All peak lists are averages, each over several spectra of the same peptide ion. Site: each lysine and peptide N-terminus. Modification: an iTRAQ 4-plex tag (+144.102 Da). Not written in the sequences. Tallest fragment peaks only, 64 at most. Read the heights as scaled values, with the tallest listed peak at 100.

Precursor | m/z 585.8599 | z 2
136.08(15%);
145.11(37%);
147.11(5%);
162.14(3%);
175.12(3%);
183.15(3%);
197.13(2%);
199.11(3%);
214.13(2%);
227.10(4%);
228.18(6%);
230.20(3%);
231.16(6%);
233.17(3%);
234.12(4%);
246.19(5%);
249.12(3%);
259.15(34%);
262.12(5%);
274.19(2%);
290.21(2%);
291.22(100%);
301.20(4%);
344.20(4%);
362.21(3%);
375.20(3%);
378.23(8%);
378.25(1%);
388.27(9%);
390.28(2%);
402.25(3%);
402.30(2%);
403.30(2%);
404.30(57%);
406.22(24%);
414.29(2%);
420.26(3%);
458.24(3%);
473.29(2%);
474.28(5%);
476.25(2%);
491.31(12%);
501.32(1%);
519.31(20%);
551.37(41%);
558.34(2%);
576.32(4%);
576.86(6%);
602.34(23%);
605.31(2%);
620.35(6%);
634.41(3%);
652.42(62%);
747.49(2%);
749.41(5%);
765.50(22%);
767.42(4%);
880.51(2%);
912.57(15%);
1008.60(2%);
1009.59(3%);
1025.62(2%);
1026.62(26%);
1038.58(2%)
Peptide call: NFLTFLK
Estimated probability: 0.99
Stretches of unproven order: none
Peak annotations: tag ion at 145.11, a1 at 231.16, internal TF at 249.12, b1 at 259.15, y1-17 at 274.19, y1 at 291.22, internal FLT-18 at 344.20, internal FLT at 362.21, a2 at 378.23, y2 at 404.30, b2 at 406.22, a3 at 491.31, b3 at 519.31, y3 at 551.37, precursor-18^2 at 576.86, b4-18 at 602.34, b4 at 620.35, y4-18 at 634.41, y4 at 652.42, y5-18 at 747.49, b5-18 at 749.41, y5 at 765.50, b5 at 767.42, b6 at 880.51, y6 at 912.57

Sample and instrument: Source organism: Plasmodium falciparum. Peptides were fragmented with HCD.